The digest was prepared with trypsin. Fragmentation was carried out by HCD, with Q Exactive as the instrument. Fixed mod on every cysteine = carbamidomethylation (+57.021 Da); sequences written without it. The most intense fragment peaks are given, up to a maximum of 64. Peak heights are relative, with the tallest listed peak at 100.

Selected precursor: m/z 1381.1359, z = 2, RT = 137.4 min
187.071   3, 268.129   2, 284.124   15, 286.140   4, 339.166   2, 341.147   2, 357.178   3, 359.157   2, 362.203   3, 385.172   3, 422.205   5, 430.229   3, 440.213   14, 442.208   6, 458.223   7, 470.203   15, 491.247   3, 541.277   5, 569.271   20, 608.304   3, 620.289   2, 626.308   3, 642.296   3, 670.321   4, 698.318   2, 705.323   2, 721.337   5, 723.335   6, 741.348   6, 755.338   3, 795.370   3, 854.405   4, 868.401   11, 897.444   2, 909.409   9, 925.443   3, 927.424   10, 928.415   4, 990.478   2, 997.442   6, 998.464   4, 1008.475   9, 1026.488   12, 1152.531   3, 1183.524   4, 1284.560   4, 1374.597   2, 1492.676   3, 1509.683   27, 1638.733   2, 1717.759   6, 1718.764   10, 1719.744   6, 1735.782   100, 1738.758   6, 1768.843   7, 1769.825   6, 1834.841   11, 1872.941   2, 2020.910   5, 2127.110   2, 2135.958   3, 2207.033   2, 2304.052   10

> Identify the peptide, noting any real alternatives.
EGVATPADWVPEPQTWEFTEENTK
Assignment confidence: 99%
Other possibilities: none

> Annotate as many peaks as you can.
362.203 y3; 491.247 y4; 620.289 y5; 721.337 y6; 868.401 y7; 997.442 y8; 1183.524 y9; 1284.560 y10; 1509.683 y12; 755.338 y12^2; 1638.733 y13; 1735.782 y14; 1834.841 y15; 2020.910 y16; 2135.958 y17; 2207.033 y18; 2304.052 y19; 1152.531 y19^2; 187.071 b2; 286.140 b3; 357.178 b4; 458.223 b5; 626.308 b7; 741.348 b8; 927.424 b9; 1026.488 b10; 1492.676 y12-17; 1717.759 y14-18; 1718.764 y14-17; 268.129 b3-18; 339.166 b4-18; 440.213 b5-18; 608.304 b7-18; 723.335 b8-18; 909.409 b9-18; 1008.475 b10-18; 430.229 a5; 284.124 internal PAD; 385.172 internal TPAD; 470.203 internal PADW; 569.271 internal PADWV

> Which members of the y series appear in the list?
y3, y4, y5, y6, y7, y8, y9, y10, y12, y13, y14, y15, y16, y17, y18 and y19.

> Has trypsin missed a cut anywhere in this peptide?
No, none.

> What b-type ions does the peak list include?
b2, b3, b4, b5, b7, b8, b9 and b10.

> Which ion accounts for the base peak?
Assignment for m/z 1735.782: y14, i.e. the last 14 residues (PEPQTWEFTEENTK), charge 1+.